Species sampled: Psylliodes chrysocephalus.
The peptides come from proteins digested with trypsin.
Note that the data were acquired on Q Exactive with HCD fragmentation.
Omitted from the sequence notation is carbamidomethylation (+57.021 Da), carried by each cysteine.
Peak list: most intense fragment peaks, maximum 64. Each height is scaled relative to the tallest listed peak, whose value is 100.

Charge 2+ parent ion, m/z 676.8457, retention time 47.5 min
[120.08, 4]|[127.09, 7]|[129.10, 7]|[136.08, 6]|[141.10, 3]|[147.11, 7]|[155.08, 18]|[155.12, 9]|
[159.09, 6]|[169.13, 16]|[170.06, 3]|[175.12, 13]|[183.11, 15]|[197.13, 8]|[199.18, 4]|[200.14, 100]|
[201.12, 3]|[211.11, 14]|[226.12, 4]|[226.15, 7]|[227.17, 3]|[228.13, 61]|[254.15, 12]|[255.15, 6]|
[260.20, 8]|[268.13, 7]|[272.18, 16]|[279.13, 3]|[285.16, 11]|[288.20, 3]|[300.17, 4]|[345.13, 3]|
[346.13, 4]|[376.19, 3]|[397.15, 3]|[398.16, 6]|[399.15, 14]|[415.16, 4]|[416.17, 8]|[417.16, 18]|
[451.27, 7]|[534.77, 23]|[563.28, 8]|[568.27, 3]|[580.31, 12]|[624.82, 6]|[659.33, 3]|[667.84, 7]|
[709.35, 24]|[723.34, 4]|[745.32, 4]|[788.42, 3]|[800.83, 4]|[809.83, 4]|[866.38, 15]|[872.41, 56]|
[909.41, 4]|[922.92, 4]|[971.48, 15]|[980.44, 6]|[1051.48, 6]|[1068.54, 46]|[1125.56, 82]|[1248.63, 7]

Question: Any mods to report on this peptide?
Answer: No modifications to list.

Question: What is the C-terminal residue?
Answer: Arginine (R)

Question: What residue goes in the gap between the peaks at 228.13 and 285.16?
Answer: The spacing of 57.03 matches glycine (G), whose residue mass is 57.02.

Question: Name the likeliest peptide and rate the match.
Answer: {"NLGPVYEEYLR": 0.99}

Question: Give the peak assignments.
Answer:
- a(2), 200.14
- y(9), 1125.56
- b(2), 228.13
- y(6), 872.41
- y(8), 1068.54
- y(5), 709.35
- y(8)++, 534.77
- GP internal, 155.08
- PV-CO internal, 169.13
- y(7), 971.48
- b(2)-NH3, 211.11
- y(1), 175.12
- y(4), 580.31
- GPV internal, 254.15
- b(3), 285.16
- PV internal, 197.13
- y(9)++, 563.28
- y(3), 451.27
- GP-CO internal, 127.09
- prec-H2O++, 667.84
- b(3)-NH3, 268.13
- imm. Y, 136.08
- y(2), 288.20
Probable co-eluting peptide: WILEGEDHAAADFAEGGSR, 3+, precursor 677.65. Ions: b(2) 300.17, y(4) 376.19, y(7) 723.34, y(9) 909.41, b(8) 980.44, y(11) 1051.48